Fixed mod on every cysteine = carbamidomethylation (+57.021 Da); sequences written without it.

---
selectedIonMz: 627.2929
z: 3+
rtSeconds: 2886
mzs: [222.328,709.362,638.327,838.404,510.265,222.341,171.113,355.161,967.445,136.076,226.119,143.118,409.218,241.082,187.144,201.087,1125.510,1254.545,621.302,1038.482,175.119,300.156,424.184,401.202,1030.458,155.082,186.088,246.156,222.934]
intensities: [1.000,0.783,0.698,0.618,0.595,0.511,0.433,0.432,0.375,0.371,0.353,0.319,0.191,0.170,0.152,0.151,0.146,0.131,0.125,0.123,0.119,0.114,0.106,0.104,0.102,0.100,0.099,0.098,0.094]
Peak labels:
| m/z | ion |
|---|---|
| 175.119 | y1 +R |
| 246.156 | y2 +A |
| 409.218 | y3 +Y |
| 510.265 | y4 +T |
| 638.327 | y5 +Q |
| 709.362 | y6 +A |
| 838.404 | y7 +E |
| 967.445 | y8 +E |
| 1038.482 | y9 +A |
| 1125.510 | y10 +S |
| 171.113 | b2 +VA |
| 300.156 | b3 +E |
| 401.202 | b4 +T |
| 143.118 | a2 |
| 201.087 | internal-AE |
| 226.119 | internal-PQ |
| 355.161 | internal-PQE |
| 136.076 | imm Y |
Potential peptides:
#1 VAETPQESAEEAQTYAR	0.99
Calculated monoisotopic mass: 1878.8595 Da
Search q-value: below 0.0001
Protein match: ABC transporter E family member 2 (KK1_012826, A0A151THJ9)
Observed mass: 1878.857 Da

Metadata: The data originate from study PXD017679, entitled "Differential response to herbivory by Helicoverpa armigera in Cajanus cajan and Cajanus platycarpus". The biological material was derived from Cajanus cajan. Experimental condition: material: leaf. Digestion: trypsin. Mass spectrometer: Q Exactive HF.